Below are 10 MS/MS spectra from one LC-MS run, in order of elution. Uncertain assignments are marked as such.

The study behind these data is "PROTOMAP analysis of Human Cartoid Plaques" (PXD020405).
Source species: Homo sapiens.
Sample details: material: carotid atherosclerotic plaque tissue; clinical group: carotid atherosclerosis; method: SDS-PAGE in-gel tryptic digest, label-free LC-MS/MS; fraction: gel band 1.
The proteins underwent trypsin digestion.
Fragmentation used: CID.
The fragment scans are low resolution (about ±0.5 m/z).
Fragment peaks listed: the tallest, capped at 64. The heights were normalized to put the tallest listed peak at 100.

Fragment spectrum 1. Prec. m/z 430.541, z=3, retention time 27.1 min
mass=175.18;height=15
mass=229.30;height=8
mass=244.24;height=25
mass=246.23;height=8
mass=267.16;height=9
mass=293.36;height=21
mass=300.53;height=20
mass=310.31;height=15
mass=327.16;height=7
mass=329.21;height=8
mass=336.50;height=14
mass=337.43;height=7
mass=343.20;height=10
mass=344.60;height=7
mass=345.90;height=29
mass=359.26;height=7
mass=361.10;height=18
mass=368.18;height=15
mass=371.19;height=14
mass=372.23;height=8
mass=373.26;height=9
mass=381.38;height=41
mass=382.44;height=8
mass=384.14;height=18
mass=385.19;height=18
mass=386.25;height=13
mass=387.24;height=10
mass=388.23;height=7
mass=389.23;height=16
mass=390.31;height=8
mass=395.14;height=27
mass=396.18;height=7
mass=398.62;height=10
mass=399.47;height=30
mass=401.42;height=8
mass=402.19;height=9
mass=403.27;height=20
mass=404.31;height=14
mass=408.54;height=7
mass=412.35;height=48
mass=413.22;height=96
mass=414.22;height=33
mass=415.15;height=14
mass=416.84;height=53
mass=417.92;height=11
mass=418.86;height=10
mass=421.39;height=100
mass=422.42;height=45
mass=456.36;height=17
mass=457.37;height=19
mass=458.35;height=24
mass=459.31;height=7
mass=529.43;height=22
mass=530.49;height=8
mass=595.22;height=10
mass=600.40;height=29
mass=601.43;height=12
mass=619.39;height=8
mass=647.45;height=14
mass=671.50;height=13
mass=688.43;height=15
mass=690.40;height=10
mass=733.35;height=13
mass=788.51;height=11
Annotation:
246.23 → y(2) +VK
361.10 → y(3) +D
458.35 → y(4) +P
529.43 → y(5) +A
600.40 → y(6) +A
671.50 → y(7) +A
336.50 → y(7) 2+
402.19 → b(3) +R[+14.0157]AC[+57.0215]
619.39 → b(5) +GC[+57.0215]
310.31 → b(5) 2+
690.40 → b(6) +A
345.90 → b(6) 2+
381.38 → b(7) 2+ +A
229.30 → y(2)-NH3
327.16 → y(7)-H2O 2+
530.49 → y(5) iso1
601.43 → y(6) iso1
Candidates: {"R[+14.0157]AC[+57.0215]GC[+57.0215]AAAPDVK": 0.85, "none of these": 0.15}

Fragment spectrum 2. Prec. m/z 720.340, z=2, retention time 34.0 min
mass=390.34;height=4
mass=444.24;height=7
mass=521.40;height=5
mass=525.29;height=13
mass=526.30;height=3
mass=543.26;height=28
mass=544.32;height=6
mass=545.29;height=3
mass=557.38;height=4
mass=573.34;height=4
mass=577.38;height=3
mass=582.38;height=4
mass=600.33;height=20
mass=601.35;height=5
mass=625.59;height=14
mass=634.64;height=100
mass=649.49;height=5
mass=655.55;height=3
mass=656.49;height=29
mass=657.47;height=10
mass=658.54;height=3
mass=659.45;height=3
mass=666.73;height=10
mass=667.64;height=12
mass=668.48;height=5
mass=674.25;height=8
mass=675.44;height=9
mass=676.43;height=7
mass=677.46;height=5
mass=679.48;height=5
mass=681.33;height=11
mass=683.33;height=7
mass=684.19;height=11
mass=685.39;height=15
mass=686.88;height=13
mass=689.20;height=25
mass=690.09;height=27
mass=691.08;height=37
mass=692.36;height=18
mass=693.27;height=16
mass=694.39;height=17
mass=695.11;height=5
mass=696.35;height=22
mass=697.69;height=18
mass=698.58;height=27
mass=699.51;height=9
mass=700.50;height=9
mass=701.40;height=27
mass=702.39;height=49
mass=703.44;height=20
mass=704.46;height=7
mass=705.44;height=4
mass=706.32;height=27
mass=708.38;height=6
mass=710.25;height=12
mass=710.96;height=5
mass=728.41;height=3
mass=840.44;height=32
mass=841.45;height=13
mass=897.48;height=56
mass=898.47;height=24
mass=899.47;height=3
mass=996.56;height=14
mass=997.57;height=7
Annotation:
557.38 → y(5)
840.44 → y(8) +P[+15.9949]P[+15.9949]G
897.48 → y(9) +G
996.56 → y(10) +V
634.64 → y(13) 2+ +P[+15.9949]GT
444.24 → b(5)
543.26 → b(6) +V
600.33 → b(7) +G
525.29 → b(6)-H2O
582.38 → b(7)-H2O
685.39 → a(8)
526.30 → b(6)-H2O iso1
544.32 → b(6) iso1
601.35 → b(7) iso1
841.45 → y(8) iso1
898.47 → y(9) iso1
997.57 → y(10) iso1
Candidates: {"GDP[+15.9949]GTVGP[+15.9949]P[+15.9949]GPVGER": 0.55, "GDP[+15.9949]GTVGPP[+15.9949]GP[+15.9949]VGER": 0.15, "none of these": 0.30}

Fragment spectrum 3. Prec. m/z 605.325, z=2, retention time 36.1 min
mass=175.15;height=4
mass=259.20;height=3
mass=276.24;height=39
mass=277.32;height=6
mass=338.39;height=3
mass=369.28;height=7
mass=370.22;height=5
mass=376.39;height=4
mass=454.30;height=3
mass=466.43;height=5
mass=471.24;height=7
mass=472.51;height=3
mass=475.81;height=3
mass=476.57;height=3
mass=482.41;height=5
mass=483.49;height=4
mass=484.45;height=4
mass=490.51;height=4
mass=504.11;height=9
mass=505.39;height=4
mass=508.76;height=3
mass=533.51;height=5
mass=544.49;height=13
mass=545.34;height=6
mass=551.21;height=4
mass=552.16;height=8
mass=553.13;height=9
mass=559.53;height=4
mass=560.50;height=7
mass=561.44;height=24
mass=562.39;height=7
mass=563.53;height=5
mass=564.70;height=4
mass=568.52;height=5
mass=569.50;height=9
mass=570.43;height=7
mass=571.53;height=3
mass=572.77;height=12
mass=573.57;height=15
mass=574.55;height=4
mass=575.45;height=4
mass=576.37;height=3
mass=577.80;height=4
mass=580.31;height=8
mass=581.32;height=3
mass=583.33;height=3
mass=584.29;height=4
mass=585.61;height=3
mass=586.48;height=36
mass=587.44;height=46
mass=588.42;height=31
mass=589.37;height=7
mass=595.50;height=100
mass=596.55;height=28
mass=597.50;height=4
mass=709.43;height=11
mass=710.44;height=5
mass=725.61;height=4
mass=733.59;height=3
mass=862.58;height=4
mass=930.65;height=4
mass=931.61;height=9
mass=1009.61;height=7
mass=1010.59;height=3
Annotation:
175.15 → y(1) +R
569.50 → y(5)
862.58 → y(7) +HR
276.24 → y(5)-H2O 2+
Candidates: {"QSEHRPSLPR with an M+3 precursor": 0.75, "none of these": 0.25}

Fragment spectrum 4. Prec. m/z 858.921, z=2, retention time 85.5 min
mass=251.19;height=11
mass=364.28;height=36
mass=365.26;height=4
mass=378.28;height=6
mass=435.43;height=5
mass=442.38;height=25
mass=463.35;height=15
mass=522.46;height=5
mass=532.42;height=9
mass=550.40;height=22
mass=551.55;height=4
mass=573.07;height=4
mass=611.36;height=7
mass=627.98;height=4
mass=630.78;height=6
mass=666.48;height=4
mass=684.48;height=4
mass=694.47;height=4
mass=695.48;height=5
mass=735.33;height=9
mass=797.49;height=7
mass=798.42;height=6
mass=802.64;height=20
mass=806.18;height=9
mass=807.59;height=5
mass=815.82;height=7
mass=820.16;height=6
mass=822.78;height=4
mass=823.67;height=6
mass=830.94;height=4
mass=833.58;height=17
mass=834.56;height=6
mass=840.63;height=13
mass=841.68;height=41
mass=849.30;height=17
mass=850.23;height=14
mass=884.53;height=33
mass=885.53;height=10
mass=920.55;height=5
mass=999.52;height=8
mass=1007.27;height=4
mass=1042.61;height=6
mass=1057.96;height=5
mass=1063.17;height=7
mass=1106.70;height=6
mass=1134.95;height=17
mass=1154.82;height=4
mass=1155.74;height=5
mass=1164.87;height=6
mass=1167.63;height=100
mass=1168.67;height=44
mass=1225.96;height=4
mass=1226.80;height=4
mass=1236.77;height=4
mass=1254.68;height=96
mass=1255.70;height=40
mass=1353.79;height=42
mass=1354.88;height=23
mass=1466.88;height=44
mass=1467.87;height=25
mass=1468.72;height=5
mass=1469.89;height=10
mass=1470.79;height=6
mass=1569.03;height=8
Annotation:
611.36 → y(4)
797.49 → y(6) +GE
884.53 → y(7) +S
999.52 → y(8) +D
1167.63 → y(10) +PA
1254.68 → y(11) +S
627.98 → y(11) 2+
1353.79 → y(12) +V
1466.88 → y(13) +L
802.64 → y(14) 2+ +H
251.19 → b(2) +LH
364.28 → b(3) +L
463.35 → b(4) +V
550.40 → b(5) +S
833.58 → b(8) +PAD
920.55 → b(9) +S
1106.70 → b(11) +GE
1236.77 → y(11)-H2O
532.42 → b(5)-H2O
435.43 → a(4)
522.46 → a(5)
365.26 → b(3) iso1
551.55 → b(5) iso1
834.56 → b(8) iso1
885.53 → y(7) iso1
1168.67 → y(10) iso1
1255.70 → y(11) iso1
1354.88 → y(12) iso1
1467.87 → y(13) iso1
Candidates: {"LHLVSPADSGEYVC[+71.0371]R": 0.70, "none of these": 0.30}

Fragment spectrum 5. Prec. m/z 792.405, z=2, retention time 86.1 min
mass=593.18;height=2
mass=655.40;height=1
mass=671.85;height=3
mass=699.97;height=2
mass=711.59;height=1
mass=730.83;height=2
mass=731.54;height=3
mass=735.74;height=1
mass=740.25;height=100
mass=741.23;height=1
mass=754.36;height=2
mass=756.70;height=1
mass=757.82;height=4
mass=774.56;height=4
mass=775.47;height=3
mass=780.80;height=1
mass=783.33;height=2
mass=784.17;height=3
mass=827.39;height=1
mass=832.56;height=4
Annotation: nothing assigned
Candidates: unidentified

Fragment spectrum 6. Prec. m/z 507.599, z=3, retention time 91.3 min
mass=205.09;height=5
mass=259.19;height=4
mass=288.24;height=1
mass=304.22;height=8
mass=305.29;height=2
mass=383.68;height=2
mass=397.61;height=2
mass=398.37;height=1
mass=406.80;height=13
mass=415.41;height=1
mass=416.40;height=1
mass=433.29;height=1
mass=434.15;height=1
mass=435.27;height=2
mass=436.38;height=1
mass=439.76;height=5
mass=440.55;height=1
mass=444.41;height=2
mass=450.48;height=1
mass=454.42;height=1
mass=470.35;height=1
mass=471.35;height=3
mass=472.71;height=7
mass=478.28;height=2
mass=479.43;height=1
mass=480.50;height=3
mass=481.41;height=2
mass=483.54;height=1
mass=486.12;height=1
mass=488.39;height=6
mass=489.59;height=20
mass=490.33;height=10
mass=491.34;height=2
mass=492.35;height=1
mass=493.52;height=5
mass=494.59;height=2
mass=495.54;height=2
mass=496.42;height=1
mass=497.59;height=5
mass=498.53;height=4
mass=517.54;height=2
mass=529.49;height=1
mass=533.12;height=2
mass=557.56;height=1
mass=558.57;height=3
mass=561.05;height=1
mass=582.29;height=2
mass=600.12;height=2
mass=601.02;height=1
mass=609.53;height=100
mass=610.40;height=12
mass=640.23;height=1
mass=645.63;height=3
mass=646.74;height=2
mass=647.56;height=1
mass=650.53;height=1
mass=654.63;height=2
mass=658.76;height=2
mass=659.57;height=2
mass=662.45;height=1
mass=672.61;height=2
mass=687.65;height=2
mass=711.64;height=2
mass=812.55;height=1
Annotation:
489.59 → y(8) 2+
Candidates: {"DLKVSDITRGSC[+71.0371]R": 0.35, "FGVPSPSTLEPHPR": 0.25, "none of these": 0.40}

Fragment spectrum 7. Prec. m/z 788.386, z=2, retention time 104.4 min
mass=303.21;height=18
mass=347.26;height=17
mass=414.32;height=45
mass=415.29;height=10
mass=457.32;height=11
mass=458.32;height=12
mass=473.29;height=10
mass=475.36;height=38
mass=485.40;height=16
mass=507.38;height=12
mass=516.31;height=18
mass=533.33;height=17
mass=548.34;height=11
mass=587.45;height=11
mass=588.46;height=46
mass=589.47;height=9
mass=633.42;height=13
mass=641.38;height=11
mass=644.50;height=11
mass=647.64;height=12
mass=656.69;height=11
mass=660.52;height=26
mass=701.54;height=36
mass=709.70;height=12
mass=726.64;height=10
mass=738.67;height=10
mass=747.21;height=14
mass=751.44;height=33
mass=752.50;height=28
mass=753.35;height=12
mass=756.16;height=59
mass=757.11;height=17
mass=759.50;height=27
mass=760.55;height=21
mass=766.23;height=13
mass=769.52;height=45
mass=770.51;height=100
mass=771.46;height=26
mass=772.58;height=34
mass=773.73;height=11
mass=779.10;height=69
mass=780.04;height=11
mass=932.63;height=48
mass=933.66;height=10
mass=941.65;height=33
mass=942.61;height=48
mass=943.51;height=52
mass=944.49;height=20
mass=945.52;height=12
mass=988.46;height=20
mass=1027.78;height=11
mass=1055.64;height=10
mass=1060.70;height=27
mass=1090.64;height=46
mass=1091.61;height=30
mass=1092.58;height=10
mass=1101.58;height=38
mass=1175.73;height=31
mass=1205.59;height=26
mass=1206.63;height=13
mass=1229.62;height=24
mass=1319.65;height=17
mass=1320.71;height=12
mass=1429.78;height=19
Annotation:
347.26 → y(3) +SIK
475.36 → y(4) +Q
588.46 → y(5) +I
701.54 → y(6) +L
772.58 → y(7) +A
932.63 → y(8) +C[+57.0215]
1060.70 → y(9) +Q
1175.73 → y(10) +D
516.31 → b(5)
988.46 → b(9)
1101.58 → b(10) +I
1229.62 → b(11) +Q
1429.78 → b(13) +SI
457.32 → y(4)-H2O
458.32 → y(4)-NH3
779.10 → precursor-H2O 2+
589.47 → y(5) iso1
773.73 → y(7) iso1
933.66 → y(8) iso1
Candidates: {"[+27.9949]-GDSIDQC[+57.0215]ALIQSIK": 0.70, "GDS[+27.9949]IDQC[+57.0215]ALIQSIK": 0.15, "none of these": 0.15}

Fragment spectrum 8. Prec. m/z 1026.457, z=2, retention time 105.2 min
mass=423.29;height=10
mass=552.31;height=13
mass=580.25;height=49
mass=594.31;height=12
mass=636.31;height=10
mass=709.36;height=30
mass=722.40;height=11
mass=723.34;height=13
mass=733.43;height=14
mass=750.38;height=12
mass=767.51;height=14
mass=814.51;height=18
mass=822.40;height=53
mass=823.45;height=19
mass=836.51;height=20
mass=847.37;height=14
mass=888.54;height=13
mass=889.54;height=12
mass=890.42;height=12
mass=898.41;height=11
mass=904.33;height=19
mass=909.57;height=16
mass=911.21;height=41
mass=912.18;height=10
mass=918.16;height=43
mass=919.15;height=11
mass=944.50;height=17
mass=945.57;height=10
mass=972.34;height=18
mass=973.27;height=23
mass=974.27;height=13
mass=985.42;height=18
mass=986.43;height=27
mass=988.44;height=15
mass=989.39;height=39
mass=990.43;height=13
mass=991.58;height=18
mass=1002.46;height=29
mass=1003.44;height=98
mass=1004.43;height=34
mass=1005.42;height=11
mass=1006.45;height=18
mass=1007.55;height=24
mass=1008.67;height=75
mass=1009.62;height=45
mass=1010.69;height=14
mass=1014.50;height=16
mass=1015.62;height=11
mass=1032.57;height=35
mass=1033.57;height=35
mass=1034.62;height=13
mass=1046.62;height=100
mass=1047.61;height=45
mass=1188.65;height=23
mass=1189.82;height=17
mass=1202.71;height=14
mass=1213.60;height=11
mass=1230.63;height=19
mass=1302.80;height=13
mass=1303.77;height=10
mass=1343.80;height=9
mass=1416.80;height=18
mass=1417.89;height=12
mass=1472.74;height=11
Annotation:
580.25 → y(5)
709.36 → y(6) +E
822.40 → y(7) +L
1032.57 → y(9) +PI
1188.65 → y(11) +GV
1302.80 → y(12) +N
1416.80 → y(13) +N
911.21 → y(16) 2+ +PC[+57.0215]F
636.31 → b(5)
750.38 → b(6) +N
1230.63 → b(11)
1343.80 → b(12) +L
1472.74 → b(13) +E
1014.50 → y(9)-H2O
847.37 → b(7)-NH3
904.33 → b(8)-NH3
1002.46 → b(9)-H2O
1003.44 → b(9)-NH3
1213.60 → b(11)-NH3
722.40 → a(6)
823.45 → y(7) iso1
1004.43 → b(9)-NH3 iso1
1015.62 → y(9)-H2O iso1
1189.82 → y(11) iso1
1303.77 → y(12) iso1
1417.89 → y(13) iso1
Candidates: {"C[+71.0371]GPC[+57.0215]FNNGVPILEGTSC[+57.0215]R": 0.40, "none of these": 0.60}

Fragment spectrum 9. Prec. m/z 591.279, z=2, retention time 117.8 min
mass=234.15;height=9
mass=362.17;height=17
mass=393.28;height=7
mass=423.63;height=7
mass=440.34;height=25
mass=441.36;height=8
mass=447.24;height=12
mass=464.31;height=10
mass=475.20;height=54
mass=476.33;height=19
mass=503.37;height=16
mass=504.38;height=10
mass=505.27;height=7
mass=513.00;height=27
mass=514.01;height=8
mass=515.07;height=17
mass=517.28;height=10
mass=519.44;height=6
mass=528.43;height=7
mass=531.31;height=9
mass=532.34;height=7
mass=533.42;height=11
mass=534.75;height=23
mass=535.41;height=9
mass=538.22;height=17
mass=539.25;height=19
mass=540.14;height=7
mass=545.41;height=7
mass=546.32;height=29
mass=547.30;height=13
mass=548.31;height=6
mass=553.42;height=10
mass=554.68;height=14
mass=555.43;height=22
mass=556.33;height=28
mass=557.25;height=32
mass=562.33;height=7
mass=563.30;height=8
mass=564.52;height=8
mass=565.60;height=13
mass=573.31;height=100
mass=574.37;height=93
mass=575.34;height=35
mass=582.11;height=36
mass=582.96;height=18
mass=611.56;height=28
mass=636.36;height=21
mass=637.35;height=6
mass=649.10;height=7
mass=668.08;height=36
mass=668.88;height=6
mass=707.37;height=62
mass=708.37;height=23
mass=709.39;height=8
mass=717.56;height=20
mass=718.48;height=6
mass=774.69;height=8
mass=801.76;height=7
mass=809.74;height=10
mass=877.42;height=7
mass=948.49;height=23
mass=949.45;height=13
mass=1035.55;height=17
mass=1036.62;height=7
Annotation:
234.15 → y(2) +SK
476.33 → y(4) +EI
636.36 → y(5) +C[+57.0215]
707.37 → y(6) +A
877.42 → y(8) +GI
362.17 → b(3) +[+27.9949]-FEG
475.20 → b(4) +I
546.32 → b(5) +A
948.49 → b(8) +C[+57.0215]EI
1035.55 → b(9) +S
528.43 → b(5)-H2O
447.24 → a(4)
582.11 → precursor-H2O 2+
547.30 → b(5) iso1
637.35 → y(5) iso1
708.37 → y(6) iso1
949.45 → b(8) iso1
1036.62 → b(9) iso1
Candidates: {"[+27.9949]-FEGIAC[+57.0215]EISK": 0.90}

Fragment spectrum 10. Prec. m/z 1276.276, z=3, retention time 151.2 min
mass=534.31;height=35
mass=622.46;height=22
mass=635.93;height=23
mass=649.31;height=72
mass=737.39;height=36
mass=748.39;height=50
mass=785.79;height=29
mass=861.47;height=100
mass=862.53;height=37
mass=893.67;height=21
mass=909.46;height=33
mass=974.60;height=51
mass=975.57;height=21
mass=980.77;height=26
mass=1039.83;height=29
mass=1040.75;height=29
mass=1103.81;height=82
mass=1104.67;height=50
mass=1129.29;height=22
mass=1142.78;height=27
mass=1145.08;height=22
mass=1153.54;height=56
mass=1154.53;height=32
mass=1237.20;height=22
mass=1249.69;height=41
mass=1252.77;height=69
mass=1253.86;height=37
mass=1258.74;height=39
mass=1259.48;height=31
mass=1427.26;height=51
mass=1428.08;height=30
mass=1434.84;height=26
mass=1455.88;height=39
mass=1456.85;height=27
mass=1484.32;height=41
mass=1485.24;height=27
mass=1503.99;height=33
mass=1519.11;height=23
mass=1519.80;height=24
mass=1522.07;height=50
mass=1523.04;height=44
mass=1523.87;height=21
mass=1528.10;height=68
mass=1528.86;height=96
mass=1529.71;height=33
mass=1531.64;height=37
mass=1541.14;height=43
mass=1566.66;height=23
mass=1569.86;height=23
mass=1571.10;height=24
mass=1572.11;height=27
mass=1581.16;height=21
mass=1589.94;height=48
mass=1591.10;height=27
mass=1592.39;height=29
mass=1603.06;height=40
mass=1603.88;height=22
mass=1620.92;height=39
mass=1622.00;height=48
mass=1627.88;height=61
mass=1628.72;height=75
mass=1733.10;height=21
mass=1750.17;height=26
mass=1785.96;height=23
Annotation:
534.31 → y(5)
649.31 → y(6) +D
748.39 → y(7) +V
861.47 → y(8) +L
974.60 → y(9) +L
635.93 → y(12) 2+ +PQA
1455.88 → y(14) +GQ
1039.83 → y(19) 2+
1153.54 → y(21) 2+ +VQ
1528.10 → y(28) 2+
1592.39 → y(29) 2+ +Q
1627.88 → y(30) 2+ +A
1620.92 → b(15)
1129.29 → b(20) 2+
1427.26 → b(26) 2+
1589.94 → b(29) 2+ +LLV
862.53 → y(8) iso1
975.57 → y(9) iso1
1456.85 → y(14) iso1
1622.00 → b(15) iso1
Candidates: {"LSWSVAQGPFDSFVVQYEDTN[+0.9840]GQPQALLVDGDQSK": 0.70, "LSWSVAQGPFDSFVVQ[+0.9840]YEDTNGQPQALLVDGDQSK": 0.10, "none of these": 0.20}